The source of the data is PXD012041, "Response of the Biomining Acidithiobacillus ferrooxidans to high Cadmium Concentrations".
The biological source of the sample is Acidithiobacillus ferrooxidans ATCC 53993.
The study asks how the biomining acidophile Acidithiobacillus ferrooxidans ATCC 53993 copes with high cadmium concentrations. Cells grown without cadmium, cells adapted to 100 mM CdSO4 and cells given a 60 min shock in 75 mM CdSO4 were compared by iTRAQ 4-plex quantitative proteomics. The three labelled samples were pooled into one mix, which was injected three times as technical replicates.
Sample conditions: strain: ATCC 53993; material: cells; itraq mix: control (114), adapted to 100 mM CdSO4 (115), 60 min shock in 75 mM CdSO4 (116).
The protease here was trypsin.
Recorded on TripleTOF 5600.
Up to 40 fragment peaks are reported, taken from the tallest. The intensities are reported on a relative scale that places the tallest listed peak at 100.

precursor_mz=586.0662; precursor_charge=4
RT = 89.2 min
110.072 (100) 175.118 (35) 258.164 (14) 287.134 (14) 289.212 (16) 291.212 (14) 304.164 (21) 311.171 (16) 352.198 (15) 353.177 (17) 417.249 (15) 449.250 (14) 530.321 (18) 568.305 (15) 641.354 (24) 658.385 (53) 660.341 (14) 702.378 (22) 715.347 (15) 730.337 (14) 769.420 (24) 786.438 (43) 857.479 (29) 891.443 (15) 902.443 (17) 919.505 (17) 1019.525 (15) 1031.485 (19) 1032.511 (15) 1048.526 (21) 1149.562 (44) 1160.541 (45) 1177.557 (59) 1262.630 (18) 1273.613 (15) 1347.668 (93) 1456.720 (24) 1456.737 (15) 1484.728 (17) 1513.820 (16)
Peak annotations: 175.12 (y1 +R), 304.16 (y2 +E), 417.25 (y3 +I), 530.32 (y4 +L), 658.39 (y5 +Q), 786.44 (y6 +Q), 857.48 (y7 +A), 1048.53 (b7), 1177.56 (b8 +E), 1347.67 (b10 +LG), 1484.73 (b11 +H), 1019.53 (b16++), 287.13 (y2-NH3), 641.35 (y5-NH3), 769.42 (y6-NH3), 702.38 (b4-NH3), 902.44 (b6-NH3), 1031.49 (b7-NH3), 1160.54 (b8-NH3), 1273.61 (b9-NH3), 1456.74 (a11), 110.07 (H immonium)
Leading candidate: [+144.1021]-FRRDAEEELGHAQQLIER
Match confidence: probable
Calculated mass: 2340.2056 Da; Share of listed intensity explained: 69%; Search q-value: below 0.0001; Protein's organism: Acidithiobacillus ferrooxidans; Observed mass: 2340.236 Da